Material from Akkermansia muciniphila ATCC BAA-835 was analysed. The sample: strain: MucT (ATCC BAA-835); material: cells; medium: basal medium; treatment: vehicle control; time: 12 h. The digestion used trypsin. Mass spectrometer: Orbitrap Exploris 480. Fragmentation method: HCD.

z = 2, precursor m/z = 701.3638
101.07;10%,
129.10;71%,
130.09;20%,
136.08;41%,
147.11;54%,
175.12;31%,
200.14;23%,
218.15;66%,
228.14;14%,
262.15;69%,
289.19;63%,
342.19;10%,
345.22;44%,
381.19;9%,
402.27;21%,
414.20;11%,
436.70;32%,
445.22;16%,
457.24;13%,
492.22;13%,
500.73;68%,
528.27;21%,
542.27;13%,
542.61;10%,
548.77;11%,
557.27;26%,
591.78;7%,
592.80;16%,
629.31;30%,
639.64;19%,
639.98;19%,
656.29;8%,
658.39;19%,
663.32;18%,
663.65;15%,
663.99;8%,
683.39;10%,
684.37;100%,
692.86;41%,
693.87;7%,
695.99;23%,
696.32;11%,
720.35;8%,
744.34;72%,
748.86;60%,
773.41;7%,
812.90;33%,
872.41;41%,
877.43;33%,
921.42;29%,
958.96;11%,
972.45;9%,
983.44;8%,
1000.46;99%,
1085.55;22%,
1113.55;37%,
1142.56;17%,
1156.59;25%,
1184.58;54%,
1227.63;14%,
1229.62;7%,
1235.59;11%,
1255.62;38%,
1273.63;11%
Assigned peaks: 147.11 is y1; 218.15 is y2; 289.19 is y3; 402.27 is y4; 658.39 is y6; 773.41 is y7; 342.19 is b3; 528.27 is b4; 629.31 is b5; 744.34 is b6; 872.41 is b7; 436.70 is b7++; 1000.46 is b8; 500.73 is b8++; 1113.55 is b9; 557.27 is b9++; 1184.58 is b10; 592.80 is b10++; 1255.62 is b11; 129.10 is y1-H2O; 130.09 is y1-NH3; 200.14 is y2-H2O; 983.44 is b8-NH3; 492.22 is b8-NH3++; 548.77 is b9-NH3++; 1085.55 is a9; 1156.59 is a10; 692.86 is precursor-NH3++; 101.07 is imm Q
Putative peptide: RGQWTDQQLAAK - near certain, 99%
Elemental formula: C60H96N20O19 | Calculated monoisotopic mass: 1400.7161 Da | Precursor error: -2.1 ppm | Intensity explained: 57% | Backbone bonds with an ion: 9 of 11 | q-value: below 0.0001 | Protein match: L-glutamate gamma-semialdehyde dehydrogenase (Amuc_2066, B2UPA5) | Order not shown by the fragments: R1-Q3